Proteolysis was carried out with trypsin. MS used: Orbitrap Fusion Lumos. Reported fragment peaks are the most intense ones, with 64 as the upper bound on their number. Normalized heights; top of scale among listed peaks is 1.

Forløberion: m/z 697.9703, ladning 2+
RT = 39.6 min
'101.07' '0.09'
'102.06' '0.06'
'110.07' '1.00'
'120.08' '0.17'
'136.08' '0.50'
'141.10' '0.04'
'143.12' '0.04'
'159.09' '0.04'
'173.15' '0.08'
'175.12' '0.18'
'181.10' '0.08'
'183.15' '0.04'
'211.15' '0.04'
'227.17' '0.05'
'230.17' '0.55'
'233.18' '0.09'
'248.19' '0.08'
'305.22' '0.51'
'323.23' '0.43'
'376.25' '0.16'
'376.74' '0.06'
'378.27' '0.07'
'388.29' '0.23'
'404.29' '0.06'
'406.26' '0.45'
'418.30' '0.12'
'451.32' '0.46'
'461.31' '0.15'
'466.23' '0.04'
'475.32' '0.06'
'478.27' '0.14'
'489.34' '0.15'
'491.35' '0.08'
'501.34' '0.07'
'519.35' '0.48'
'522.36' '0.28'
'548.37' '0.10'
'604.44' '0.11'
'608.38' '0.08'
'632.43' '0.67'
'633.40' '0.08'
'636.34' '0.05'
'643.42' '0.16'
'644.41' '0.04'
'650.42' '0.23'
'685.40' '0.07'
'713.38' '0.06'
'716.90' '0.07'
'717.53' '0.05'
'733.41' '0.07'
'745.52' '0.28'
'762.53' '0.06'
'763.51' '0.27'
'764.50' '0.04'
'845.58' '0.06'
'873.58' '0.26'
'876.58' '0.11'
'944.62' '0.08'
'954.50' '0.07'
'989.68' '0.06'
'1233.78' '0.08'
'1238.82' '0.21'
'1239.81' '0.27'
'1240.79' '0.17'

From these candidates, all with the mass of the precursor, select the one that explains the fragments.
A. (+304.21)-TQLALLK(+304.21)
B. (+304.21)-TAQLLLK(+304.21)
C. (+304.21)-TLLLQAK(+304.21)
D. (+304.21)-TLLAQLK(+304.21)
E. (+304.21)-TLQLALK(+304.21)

Answer: C

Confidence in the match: very strong, 99%
Explained peaks: y1 at 451.32 | y2 at 522.36 | y3 at 650.42 | y4 at 763.51 | y5 at 876.58 | y6 at 989.68 | b1 at 406.26 | b2 at 519.35 | b3 at 632.43 | b4 at 745.52 | b5 at 873.58 | b6 at 944.62 | y3-NH3 at 633.40 | b2-H2O at 501.34 | a1 at 378.27 | a2 at 491.35 | a3 at 604.44 | a4 at 717.53 | a5 at 845.58 | immonium Q at 101.07 | cleaved tag at 305.22